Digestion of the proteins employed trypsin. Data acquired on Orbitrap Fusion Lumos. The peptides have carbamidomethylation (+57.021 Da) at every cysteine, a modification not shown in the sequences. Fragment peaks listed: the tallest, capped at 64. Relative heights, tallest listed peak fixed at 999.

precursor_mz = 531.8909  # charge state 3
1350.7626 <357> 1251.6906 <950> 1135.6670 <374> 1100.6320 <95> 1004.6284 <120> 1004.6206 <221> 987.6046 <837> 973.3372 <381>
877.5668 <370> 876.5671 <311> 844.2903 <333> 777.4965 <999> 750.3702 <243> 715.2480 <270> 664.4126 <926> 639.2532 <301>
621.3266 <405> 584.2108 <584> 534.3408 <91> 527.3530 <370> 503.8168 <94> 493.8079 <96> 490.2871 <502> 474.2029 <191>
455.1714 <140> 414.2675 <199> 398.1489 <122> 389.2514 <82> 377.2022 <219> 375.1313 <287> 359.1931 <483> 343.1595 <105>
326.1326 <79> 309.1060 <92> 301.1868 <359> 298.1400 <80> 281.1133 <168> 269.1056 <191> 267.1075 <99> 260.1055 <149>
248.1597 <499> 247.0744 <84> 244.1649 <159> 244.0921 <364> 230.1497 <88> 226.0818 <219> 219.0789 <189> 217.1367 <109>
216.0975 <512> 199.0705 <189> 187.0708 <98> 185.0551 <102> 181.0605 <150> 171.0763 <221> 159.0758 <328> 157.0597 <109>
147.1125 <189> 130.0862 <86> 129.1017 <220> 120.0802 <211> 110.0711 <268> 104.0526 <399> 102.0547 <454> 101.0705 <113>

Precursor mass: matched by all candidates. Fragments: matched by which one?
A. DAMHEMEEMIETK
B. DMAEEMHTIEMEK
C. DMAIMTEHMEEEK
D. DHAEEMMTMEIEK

DAMHEMEEMIETK, labeled A. Matched b and y ions stand at 12 for A, 4 for B, 2 for C and 3 for D.

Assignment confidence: 0.99
Peak labels:
| m/z | ion |
|---|---|
| 102.05 | immonium E |
| 104.05 | immonium M |
| 110.07 | immonium H |
| 129.10 | y1-H2O |
| 130.09 | y1-NH3 |
| 147.11 | y1 |
| 159.08 | a2 |
| 187.07 | b2 |
| 230.15 | y2-H2O |
| 248.16 | y2 |
| 359.19 | y3-H2O |
| 377.20 | y3 |
| 398.15 | internal-MHE |
| 455.17 | b4 |
| 490.29 | y4 |
| 584.21 | b5 |
| 621.33 | y5 |
| 715.25 | b6 |
| 750.37 | y6 |
| 844.29 | b7 |
| 973.34 | b8 |